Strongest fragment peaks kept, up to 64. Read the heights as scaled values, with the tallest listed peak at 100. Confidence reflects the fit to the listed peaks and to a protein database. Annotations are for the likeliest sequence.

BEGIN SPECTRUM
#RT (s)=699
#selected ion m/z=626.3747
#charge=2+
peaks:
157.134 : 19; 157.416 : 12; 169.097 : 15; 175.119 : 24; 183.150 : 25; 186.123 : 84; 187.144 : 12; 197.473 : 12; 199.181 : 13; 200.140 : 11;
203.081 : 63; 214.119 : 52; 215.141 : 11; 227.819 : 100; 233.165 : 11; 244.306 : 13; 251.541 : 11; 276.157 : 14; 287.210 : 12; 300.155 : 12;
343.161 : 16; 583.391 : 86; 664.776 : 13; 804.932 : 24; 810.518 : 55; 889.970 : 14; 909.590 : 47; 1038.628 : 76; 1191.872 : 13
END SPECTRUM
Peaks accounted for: y1 +R (175.119) | y5 (583.391) | y7 +NI (810.518) | y8 +V (909.590) | y9 +E (1038.628) | b2 +NV (214.119) | b3 +E (343.161) | a2 (186.123)
Assignment: NVEVNIPIVVR (prob. 0.99)
Calculated monoisotopic mass: 1250.7347 Da; Backbone bonds with an ion: 5 of 10; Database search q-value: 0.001; Protein match: Succinate--CoA ligase [ADP-forming] subunit beta (sucC, Q9PHY1); Position in protein: 338-348; Organism: Campylobacter jejuni

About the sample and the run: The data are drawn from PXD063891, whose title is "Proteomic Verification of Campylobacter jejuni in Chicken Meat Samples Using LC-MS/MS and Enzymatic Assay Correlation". In terms of species, the sample is from Campylobacter jejuni. Sample conditions: material: bacterial colonies isolated from retail chicken meat; medium: selective agar, microaerobic, 37 °C; extract: whole-cell lysate, in-gel trypsin digest. Protease: trypsin. These spectra were measured on Orbitrap Exploris 240.